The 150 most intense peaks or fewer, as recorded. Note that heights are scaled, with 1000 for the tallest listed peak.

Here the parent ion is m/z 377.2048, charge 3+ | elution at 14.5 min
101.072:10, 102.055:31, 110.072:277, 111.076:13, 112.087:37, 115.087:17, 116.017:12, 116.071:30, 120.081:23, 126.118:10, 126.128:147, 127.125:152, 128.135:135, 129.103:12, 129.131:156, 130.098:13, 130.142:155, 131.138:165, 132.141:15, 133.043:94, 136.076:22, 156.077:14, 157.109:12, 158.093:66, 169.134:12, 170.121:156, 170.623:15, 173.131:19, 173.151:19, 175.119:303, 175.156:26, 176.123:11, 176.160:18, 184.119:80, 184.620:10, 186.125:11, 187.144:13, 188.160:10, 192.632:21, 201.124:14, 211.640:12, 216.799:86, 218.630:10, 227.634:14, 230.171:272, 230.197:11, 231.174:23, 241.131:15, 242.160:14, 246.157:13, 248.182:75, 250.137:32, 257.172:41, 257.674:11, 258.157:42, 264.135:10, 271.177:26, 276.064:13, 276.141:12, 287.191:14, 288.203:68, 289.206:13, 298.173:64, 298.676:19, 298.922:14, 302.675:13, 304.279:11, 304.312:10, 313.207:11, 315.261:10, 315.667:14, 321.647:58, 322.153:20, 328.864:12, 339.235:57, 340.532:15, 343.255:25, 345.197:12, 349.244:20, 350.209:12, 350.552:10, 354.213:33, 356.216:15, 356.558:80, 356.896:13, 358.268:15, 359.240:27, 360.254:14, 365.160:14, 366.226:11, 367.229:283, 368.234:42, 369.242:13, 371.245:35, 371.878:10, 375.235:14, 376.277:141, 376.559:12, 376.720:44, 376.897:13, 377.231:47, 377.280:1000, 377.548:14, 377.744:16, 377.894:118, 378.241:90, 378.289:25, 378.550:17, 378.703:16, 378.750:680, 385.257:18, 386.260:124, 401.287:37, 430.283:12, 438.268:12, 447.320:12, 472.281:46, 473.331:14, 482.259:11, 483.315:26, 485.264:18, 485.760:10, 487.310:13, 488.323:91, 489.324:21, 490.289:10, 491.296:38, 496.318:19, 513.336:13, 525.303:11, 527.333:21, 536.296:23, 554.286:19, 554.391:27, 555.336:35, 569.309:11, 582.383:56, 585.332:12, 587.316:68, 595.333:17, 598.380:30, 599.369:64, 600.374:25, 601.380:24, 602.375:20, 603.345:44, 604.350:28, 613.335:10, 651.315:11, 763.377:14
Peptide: (+229.16)-HC(+57.02)DSILR, probability 99%
Mods: a TMT 6/10/11-plex tag on the N-terminus and carbamidomethylation on C2
Chemical formula: C44[13C]4H81N14[15N]O14S
Monoisotopic mass: 1128.5913 Da
Explained intensity: 40%
Observed mass: 1128.593 Da
Stretches of unproven order: none
Explained peaks:
imm. H: 110.072
imm. H iso1: 111.076
imm. R-NH3: 112.087
reporter: 126.118
reporter: 126.128
reporter: 127.125
reporter: 128.135
reporter: 129.131
reporter: 130.142
reporter: 131.138
reporter iso1: 132.141
imm. C(cam): 133.043
y1-H2O+: 157.109
y1-NH3+: 158.093
y1+: 175.119
y1+ iso1: 176.123
b1++: 184.119
b1++ iso1: 184.620
y3-NH3++: 192.632
whole tag: 230.171
whole tag iso1: 231.174
b2++: 264.135
y2-NH3+: 271.177
y2+: 288.203
y2+ iso1: 289.206
b3++: 321.647
b3++ iso1: 322.153
a1+: 339.235
b4++: 365.160
b1+: 367.229
b1+ iso1: 368.234
y3+: 401.287
y4+: 488.323
y4+ iso1: 489.324
y5-H2O+: 585.332
y5+: 603.345
y5+ iso1: 604.350
y6+: 763.377

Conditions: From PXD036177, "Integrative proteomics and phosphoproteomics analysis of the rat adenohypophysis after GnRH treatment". The sample was sourced from Rattus norvegicus. Experimental condition: material: adenohypophysis; multiplexed conditions: negative control and GnRH (gonadorelin) treated. The protease used was trypsin. Mass spectrometer: Q Exactive HF. Fragmentation method: HCD.